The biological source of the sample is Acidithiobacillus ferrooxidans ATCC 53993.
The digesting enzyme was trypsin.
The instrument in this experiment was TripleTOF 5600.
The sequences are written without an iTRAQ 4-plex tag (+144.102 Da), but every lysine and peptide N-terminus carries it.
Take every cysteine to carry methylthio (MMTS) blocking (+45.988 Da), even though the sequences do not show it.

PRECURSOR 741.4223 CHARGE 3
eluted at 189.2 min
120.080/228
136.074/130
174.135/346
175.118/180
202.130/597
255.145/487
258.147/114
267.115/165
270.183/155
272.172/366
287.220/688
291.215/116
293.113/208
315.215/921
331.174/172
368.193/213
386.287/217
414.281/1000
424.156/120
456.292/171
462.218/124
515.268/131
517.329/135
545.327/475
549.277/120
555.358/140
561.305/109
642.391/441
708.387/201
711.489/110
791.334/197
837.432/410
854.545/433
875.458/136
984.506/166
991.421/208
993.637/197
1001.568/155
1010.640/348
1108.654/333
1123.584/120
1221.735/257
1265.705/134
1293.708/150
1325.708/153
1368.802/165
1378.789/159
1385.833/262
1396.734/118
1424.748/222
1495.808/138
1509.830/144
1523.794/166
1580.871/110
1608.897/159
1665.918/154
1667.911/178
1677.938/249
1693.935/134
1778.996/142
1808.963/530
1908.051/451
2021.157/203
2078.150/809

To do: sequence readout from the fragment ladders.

The neutral mass calculated from the precursor m/z 741.4223 and charge 3+ is 2221.245 Da.

y-ion series, C-terminus onward, starting at 19.018 (water plus a proton):
y1 175.118: +156.100 = R
y2 272.172: +97.054 = P
y4 456.292: +184.120 = possibly A + L/I (order not shown)
y5 555.358: +99.066 = V
y6 642.391: +87.033 = S
y8 854.545: +212.154 = possibly L/I + V (order not shown)
y9 1010.640: +156.095 = R
y? 1385.833: +375.193 = an open gap
y? 1677.938: +292.105 = possibly E + Y (order not shown)
y? 1808.963: +131.025 = M
y? 1908.051: +99.088 = V
Gap between the last y ion and the whole peptide (MH+): 314.20 = possibly A + V, or G + L/I, after taking off the terminal +144.10 (order not shown)

Starting from a proton (1.007), the b series reads from the N-terminus:
b1 202.130: +201.123 = G with the terminal +144.10
b2 315.215: +113.085 = L/I
b3 414.281: +99.066 = V
b4 545.327: +131.046 = M
b5 708.387: +163.060 = Y
b6 837.432: +129.045 = E
b7 984.506: +147.074 = F
b? 1580.871: +596.365 = an open gap
b? 1667.911: +87.040 = S

Across the two ladders, b 984.506 to the complement of y 1010.640: 228.11 = possibly D + L/I, or E + V (order not shown)

Sequence with mass gaps: GLVMYEF[228.11 Da]R[212.154 Da]SV[184.120 Da]PR. Leu and Ile weigh the same, so both are written L.

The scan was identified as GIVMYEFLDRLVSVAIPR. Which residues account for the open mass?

Gap 228.11 -> LD (228.111)
Gap 212.154 -> LV (212.152)
Gap 184.120 -> AI (184.121)
Calculated mass 2221.241 Da; observed 2221.245 Da.

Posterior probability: 0.98
Annotated peaks: y1+ at 175.118; y2+ at 272.172; y4+ at 456.292; y5+ at 555.358; y6+ at 642.391; y8+ at 854.545; y9+ at 1010.640; y12+ at 1385.833; y14+ at 1677.938; y15+ at 1808.963; y16+ at 1908.051; y17+ at 2021.157; b1+ at 202.130; b2+ at 315.215; b3+ at 414.281; b4+ at 545.327; b5+ at 708.387; b6+ at 837.432; b7+ at 984.506; b12+ at 1580.871; b13+ at 1667.911; y2-NH3+ at 255.145; y9-NH3+ at 993.637; y10-NH3+ at 1108.654; y11-NH3+ at 1221.735; y12-NH3+ at 1368.802; b14-NH3++ at 875.458; a1+ at 174.135; a2+ at 287.220; a3+ at 386.287; a4+ at 517.329; internal SVA at 258.147; internal YE at 293.113; internal MYE at 424.156; immonium F at 120.080; immonium Y at 136.074